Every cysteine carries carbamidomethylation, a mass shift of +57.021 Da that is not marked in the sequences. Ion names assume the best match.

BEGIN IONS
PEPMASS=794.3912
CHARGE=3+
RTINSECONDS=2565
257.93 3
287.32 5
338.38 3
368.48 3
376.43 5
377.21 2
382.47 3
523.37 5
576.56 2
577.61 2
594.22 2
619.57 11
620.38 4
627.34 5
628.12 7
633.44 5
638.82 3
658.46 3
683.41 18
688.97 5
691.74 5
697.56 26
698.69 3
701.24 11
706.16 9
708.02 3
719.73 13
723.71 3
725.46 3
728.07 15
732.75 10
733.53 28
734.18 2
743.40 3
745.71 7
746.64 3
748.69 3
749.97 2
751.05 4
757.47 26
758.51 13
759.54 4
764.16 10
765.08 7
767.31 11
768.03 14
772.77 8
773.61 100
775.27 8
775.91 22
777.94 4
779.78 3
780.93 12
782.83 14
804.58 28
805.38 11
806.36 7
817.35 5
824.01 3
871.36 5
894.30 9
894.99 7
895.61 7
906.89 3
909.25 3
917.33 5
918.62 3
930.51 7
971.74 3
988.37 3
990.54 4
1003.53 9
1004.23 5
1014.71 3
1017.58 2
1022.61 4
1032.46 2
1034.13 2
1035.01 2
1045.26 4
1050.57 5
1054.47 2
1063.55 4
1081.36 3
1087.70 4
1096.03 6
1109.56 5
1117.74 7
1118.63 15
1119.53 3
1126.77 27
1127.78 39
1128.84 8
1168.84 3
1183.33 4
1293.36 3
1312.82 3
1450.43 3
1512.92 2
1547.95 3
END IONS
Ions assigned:
523.37	y4
594.22	y5 +A
804.58	y7 +PL
1117.74	y10 +EAL
706.16	y13++ +VGH
1003.53	b18++
732.75	b13++ or y19+++
894.30	b16++ or y16-H2O++
805.38	y7 isotope
Possible sequences:
- KGE[Methyl]TFSCM[Oxidation]VGHEALPLAFTQK (prob. 0.70)
Neutral mass: 2380.152 Da

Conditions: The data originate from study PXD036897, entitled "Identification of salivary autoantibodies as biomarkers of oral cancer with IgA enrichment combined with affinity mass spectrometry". Material from Homo sapiens was analysed. Experimental condition: run type: fraction series; strain: OECM-1 and SCC4 cell lysate (mixed); material: antigens immunoprecipitated with salivary IgA; treatment: pull-down with pooled salivary IgA (peptide M beads); extract: SDS-PAGE in-gel tryptic digest; fraction: gel slice 05. Protease: trypsin. For these measurements the instrument was LTQ Orbitrap XL and fragmentation was done by CID. Fragment m/z values are accurate only to about 0.5.